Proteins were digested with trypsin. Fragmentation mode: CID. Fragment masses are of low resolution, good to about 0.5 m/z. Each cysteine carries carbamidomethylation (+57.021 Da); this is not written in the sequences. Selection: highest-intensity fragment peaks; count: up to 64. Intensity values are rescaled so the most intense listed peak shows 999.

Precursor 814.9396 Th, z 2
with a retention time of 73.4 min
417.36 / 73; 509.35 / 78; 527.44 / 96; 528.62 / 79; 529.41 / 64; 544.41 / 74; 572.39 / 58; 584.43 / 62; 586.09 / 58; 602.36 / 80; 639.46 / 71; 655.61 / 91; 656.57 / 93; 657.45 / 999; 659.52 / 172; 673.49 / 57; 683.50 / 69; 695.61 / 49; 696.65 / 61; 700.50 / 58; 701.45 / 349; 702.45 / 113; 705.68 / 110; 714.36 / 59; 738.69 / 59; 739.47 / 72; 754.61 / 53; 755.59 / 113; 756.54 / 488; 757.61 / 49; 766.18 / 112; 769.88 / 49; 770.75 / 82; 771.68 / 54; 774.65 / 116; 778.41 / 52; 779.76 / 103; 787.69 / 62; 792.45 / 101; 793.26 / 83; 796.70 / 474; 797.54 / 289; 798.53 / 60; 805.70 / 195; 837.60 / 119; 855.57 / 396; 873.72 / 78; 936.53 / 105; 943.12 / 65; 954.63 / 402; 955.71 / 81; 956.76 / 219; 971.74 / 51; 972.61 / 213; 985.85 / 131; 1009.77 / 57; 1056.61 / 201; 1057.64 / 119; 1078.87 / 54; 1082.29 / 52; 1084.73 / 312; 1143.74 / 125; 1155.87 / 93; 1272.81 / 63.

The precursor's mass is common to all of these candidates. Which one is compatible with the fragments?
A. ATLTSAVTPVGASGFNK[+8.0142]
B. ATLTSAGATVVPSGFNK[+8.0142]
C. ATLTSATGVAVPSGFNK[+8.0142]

Answer: B
The matched b and y ions number 5 for A, 12 for B and 7 for C.

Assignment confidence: 0.99
Assigned peaks: {"y6": 657.45, "y7": 756.54, "b11-H2O": 954.63, "y8": 855.57, "y11": 1084.73, "y9": 956.76, "b11": 972.61, "y8-H2O": 837.60, "b9": 774.65, "y16^2+": 779.76, "b6-H2O": 527.44, "y12": 1155.87, "b11-H2O 13C": 955.71, "b7": 602.36, "b10": 873.72, "y7-NH3": 739.47, "y6-H2O": 639.46, "b7-H2O": 584.43, "b8": 673.49, "y10-H2O": 1009.77, "y7 13C": 757.61}